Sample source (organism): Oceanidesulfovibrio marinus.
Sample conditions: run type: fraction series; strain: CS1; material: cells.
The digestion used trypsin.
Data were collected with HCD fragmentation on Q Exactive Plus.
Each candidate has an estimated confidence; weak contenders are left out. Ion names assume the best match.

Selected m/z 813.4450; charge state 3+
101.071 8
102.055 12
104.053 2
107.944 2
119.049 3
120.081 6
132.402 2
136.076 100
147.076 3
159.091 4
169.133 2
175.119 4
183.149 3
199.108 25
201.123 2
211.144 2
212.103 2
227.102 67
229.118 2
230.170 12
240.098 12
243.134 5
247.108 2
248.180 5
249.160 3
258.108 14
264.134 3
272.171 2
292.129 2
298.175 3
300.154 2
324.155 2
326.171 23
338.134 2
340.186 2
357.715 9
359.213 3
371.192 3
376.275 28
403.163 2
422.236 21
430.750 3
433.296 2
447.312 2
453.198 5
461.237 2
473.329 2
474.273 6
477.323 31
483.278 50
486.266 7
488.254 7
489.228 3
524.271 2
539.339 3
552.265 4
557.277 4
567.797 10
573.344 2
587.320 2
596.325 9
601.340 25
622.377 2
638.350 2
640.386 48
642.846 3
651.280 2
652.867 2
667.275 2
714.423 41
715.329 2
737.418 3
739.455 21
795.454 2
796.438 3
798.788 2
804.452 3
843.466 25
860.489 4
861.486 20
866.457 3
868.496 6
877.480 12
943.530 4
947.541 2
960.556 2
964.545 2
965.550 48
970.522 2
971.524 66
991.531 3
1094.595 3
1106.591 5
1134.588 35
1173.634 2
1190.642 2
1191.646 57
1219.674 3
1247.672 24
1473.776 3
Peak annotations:
mz,ion
376.275,y1
477.323,y2
640.386,y3
739.455,y4
868.496,y5
965.550,y6
483.278,y6 2+
1094.595,y7
1191.646,y8
596.325,y8 2+
652.867,y9 2+
359.213,b1
488.254,b2
601.340,b3
714.423,b4
843.466,b5
971.524,b6
1134.588,b7
1247.672,b8
1473.776,b10
622.377,y3-H2O
947.541,y6-H2O
474.273,y6-H2O 2+
1173.634,y8-H2O
587.320,y8-H2O 2+
573.344,a3
943.530,a6
1106.591,a7
1219.674,a8
183.149,int(LP-CO)
199.108,int(PE-CO)
201.123,int(EV-CO)
211.144,int(LP)
227.102,int(PE)
229.118,int(EV)
240.098,int(EQ-H2O)
243.134,int(EL)
258.108,int(EQ)
264.134,int(QY-CO)
292.129,int(QY)
324.155,int(PEP)
326.171,int(PEV)
340.186,int(LPE)
371.192,int(LEQ)
453.198,int(PEPE)
552.265,int(PEPEV)
715.329,int(PEPEVY)
101.071,Q immonium
102.055,E immonium
136.076,Y immonium
230.170,cleaved tag
Best candidate: [TMT6plex]-EELLEQYLPEPEVYTK[TMT6plex] (99%)
Modifications: a TMT 6/10/11-plex tag on the N-terminus and a TMT 6/10/11-plex tag on K16; Elemental formula: C107[13C]8H178N20[15N]2O35; Matched intensity: 82%; Backbone bonds with an ion: 15 of 15; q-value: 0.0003; From protein: Tfp pilus assembly protein PilF (DQK91_00695, A0A6P1ZPP2); Protein's organism: Oceanidesulfovibrio marinus; Measured neutral mass: 2437.313 Da